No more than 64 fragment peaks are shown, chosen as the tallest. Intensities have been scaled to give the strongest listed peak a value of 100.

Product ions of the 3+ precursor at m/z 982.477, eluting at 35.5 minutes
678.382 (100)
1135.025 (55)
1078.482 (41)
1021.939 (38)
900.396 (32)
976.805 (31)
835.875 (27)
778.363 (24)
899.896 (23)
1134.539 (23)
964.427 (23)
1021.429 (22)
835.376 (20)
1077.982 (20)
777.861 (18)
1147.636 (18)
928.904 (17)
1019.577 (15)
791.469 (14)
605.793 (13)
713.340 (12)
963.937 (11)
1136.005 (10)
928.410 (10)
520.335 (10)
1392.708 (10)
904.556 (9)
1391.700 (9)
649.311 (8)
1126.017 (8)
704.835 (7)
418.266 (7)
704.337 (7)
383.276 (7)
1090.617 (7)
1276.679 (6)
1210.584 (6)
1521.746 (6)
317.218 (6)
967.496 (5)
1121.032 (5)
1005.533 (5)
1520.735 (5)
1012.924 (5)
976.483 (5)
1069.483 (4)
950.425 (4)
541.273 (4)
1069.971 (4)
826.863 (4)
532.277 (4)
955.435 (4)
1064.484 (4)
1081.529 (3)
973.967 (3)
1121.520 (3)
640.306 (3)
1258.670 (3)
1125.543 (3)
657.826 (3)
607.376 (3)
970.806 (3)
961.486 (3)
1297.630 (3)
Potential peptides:
- RLIHSGSSENESQEDEGADLIPYTGLK, probability 0.99
Modified residues: none; Chemical formula: C124H197N35O48; Matched intensity: 78%; Order taken from the database: R1-I3, S5-E9, P22-Y23, G25-K27
What each peak is:
317.22	y3
383.28	b3
418.27	y4
520.34	b4
532.28	internal PYTGL
541.27	b10^2
605.79	b11^2
640.31	b12-18^2
649.31	b12^2
678.38	y6
704.34	b13-18^2
704.84	b13-18^2 isotope
713.34	b13^2
777.86	b14^2
778.36	b14^2 isotope
791.47	y7
826.86	b15-17^2
835.38	b15^2
835.88	b15^2 isotope
899.90	b16^2
900.40	b16^2 isotope
904.56	y8
928.41	b17^2
928.90	b17^2 isotope
967.50	b9
976.81	precursor-17^3
1012.92	b19-17^2
1019.58	y9
1021.43	b19^2
1021.94	b19^2 isotope
1077.98	b20^2
1078.48	b20^2 isotope
1081.53	b10
1090.62	y10
1126.02	b21-17^2
1147.64	y11
1210.58	b11
1258.67	y12-18
1276.68	y12
1391.70	y13
1392.71	y13 isotope
1520.74	y14
1521.75	y14 isotope

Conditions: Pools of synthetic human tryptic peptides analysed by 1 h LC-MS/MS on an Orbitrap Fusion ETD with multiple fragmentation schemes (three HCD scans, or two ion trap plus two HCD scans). Sample details: run type: standard. The fragmentation method was HCD. No biological sample was used; the peptides were synthesised.